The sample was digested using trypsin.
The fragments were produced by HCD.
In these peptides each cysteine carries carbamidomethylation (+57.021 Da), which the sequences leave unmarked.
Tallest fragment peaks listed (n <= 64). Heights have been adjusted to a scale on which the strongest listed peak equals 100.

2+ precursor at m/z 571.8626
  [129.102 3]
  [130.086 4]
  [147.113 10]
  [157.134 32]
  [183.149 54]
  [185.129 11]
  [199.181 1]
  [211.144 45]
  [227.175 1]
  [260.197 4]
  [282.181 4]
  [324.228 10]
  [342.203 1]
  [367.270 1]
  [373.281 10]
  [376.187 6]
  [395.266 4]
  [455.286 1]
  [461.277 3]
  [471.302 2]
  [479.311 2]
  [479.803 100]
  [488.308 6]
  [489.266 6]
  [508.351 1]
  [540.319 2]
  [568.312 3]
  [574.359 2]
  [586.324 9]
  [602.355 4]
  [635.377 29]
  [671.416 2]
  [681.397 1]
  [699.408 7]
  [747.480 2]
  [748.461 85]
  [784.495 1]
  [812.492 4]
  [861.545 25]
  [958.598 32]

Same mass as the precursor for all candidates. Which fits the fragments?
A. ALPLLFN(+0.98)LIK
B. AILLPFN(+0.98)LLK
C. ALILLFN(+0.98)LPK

A, sequence ALPLLFN(+0.98)LIK.

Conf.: confident
Ions assigned:
129.102,y1-H2O
130.086,y1-NH3
147.113,y1
157.134,a2
183.149,int LP-CO
185.129,b2
199.181,int LL-CO
211.144,int LP
227.175,int LL
260.197,y2
282.181,b3
324.228,int LPL
342.203,int N(+0.98)LI
367.270,a4
373.281,y3
376.187,int LFN(+0.98)
395.266,b4
479.803,y8++
488.308,y4
508.351,b5
586.324,int PLLFN(+0.98)
635.377,y5
699.408,int PLLFN(+0.98)L
748.461,y6
861.545,y7
958.598,y8